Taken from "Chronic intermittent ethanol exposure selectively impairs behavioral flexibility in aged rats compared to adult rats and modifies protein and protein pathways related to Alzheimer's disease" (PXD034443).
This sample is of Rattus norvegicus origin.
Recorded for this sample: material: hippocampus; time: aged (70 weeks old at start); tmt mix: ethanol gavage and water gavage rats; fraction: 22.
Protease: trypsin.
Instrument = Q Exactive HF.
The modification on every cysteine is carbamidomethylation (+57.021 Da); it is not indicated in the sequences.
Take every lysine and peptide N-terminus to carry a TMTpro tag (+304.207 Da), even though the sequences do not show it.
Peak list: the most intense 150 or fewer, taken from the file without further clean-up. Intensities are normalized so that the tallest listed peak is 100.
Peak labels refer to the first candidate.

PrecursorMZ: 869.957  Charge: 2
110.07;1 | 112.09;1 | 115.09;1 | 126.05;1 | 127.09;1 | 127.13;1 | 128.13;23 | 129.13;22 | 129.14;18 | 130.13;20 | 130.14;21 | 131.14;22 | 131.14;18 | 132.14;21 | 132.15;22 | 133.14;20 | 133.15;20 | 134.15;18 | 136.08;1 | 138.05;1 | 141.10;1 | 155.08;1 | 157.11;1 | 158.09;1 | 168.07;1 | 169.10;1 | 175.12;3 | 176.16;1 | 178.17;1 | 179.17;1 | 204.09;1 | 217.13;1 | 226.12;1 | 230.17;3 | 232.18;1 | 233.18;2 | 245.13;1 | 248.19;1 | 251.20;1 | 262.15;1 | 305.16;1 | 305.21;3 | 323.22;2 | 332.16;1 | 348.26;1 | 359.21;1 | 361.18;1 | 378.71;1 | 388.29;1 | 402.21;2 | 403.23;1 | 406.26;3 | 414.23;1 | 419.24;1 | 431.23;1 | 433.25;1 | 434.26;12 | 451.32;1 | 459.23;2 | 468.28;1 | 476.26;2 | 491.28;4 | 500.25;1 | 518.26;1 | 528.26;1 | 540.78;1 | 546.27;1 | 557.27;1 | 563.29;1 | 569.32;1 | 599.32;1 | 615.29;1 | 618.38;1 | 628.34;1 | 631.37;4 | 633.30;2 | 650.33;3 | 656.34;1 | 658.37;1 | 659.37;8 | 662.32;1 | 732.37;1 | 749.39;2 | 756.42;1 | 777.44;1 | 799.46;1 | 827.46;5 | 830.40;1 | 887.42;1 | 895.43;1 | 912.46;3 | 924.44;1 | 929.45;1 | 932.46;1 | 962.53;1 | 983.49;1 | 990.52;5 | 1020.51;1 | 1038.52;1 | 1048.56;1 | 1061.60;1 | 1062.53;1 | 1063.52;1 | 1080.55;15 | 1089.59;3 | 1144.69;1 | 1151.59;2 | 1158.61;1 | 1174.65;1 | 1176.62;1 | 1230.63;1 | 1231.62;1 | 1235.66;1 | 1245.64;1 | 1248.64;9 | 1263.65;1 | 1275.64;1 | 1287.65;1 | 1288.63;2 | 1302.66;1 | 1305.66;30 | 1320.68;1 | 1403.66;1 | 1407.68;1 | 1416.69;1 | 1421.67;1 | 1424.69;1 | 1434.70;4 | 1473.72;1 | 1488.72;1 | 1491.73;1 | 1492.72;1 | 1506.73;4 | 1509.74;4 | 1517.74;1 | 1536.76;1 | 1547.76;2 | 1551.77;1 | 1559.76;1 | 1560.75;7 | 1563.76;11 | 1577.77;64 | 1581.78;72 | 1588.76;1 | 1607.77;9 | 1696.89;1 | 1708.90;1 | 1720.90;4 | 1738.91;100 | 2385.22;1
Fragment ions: y1 +R at 175.12; y3 +PF at 419.24; y4 +G at 476.26; y5 +S at 563.29; y6 +S at 650.33; y7 +V at 749.39; y8 +Y at 912.46; y9 +A at 983.49; y10 +P at 1080.55; y10^2 at 540.78; y11 +A at 1151.59; y12 +P at 1248.64; y13 +G at 1305.66; b1 +E at 434.26; b2 +G at 491.28; b4 +PA at 659.37; b5 +P at 756.42; b6 +A at 827.46; b7 +Y at 990.52; b8 +V at 1089.59; b9 +S at 1176.62; b10 +S at 1263.65; b11 +G at 1320.68; y1-18 at 157.11; y1-17 at 158.09; y2-17 at 305.16; y3-17 at 402.21; y4-17 at 459.23; y5-17 at 546.27; y6-17 at 633.30; y7-17 at 732.37; y8-17 at 895.43; y10-18 at 1062.53; y10-17 at 1063.52; y12-18 at 1230.63; y12-17 at 1231.62; y13-18 at 1287.65; y13-17 at 1288.63; b9-18 at 1158.61; b10-18 at 1245.64; b11-18 at 1302.66; a1 at 406.26; a4 at 631.37; a6 at 799.46; a7 at 962.53; a8 at 1061.60; a10 at 1235.66; precursor at 1738.91; internal-GPA at 226.12; internal-PAY at 332.16; internal-PAYV at 431.23; internal-PAPAY at 500.25; internal-PAYVS at 518.26; internal-PAPAYV at 599.32; imm R-17 at 112.09; imm Y at 136.08; whole tag at 305.21; reporter at 127.13; reporter at 128.13; reporter at 129.13; reporter at 129.14; reporter at 130.13; reporter at 130.14; reporter at 131.14; reporter at 131.14; reporter at 132.14; reporter at 132.15; reporter at 133.14; reporter at 133.15; reporter at 134.15
Best candidate: EGPAPAYVSSGPFR - 99%
Chemical formula: C73[13C]7H120N18[15N]2O23; Backbone bonds with an ion: 12 of 13; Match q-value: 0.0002; Protein match: Atypical kinase COQ8A, mitochondrial (Coq8a, Q5BJQ0); Position in protein: 114-127; Protein's organism: Rattus norvegicus; Neutral mass: 1737.899 Da